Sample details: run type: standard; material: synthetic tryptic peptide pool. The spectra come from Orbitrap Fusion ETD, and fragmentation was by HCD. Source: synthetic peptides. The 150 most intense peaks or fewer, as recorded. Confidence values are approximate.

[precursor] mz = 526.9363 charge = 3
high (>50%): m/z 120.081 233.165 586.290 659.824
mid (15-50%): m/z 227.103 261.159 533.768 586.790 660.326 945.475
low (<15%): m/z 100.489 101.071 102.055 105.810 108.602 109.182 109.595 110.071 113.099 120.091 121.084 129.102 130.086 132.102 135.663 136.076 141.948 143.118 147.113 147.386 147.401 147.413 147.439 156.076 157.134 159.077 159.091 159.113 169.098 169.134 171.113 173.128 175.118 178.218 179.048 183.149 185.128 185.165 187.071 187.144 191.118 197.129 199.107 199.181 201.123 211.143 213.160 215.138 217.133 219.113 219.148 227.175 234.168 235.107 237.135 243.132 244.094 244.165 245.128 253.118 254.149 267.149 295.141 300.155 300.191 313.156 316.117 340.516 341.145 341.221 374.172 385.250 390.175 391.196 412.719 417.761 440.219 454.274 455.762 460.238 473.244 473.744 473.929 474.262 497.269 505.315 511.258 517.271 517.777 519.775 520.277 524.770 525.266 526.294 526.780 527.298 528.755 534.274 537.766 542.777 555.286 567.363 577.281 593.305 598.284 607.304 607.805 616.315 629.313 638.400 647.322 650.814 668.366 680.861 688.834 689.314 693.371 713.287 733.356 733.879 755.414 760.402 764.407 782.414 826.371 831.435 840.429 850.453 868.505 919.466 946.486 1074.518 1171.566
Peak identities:
imm(E): 102.06
imm(H): 110.07
imm(F): 120.08
imm(F) iso1: 121.08
AL-CO internal: 157.13
EG-CO internal: 159.08
AL internal: 185.13
EG internal: 187.07
PE-CO internal: 199.11
FP-CO internal: 217.13
PE internal: 227.10
a2: 233.17
a2 iso1: 234.17
y2-H2O: 235.11
EGG internal: 244.09
FP internal: 245.13
y2: 253.12
b2: 261.16
FF-CO internal: 267.15
FF internal: 295.14
PEGG internal: 341.15
FPE internal: 374.17
y3: 390.18
y11+++: 391.20
y12+++: 440.22
y9++: 473.24
y9++ iso1: 473.74
PEGGAL internal: 525.27
y10-H2O++: 528.76
y10++: 537.77
y11-H2O++: 577.28
y11++: 586.29
y11++ iso1: 586.79
b5-H2O: 616.32
y5-H2O: 629.31
y5: 647.32
y12-H2O++: 650.81
y12++: 659.82
y12++ iso1: 660.33
y13++: 733.36
y6: 760.40
y7: 831.44
y9: 945.48
y9 iso1: 946.49
y10: 1074.52
y11: 1171.57
Leading candidate: LFFPEGGALKEHFS [99%]
PTMs: none; Formula: C76H107N17O20; Precursor error: -0.5 ppm; Bond coverage: 10 of 13; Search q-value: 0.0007; Observed mass: 1577.787 Da; Stretches of unproven order: K10-E11, F13-S14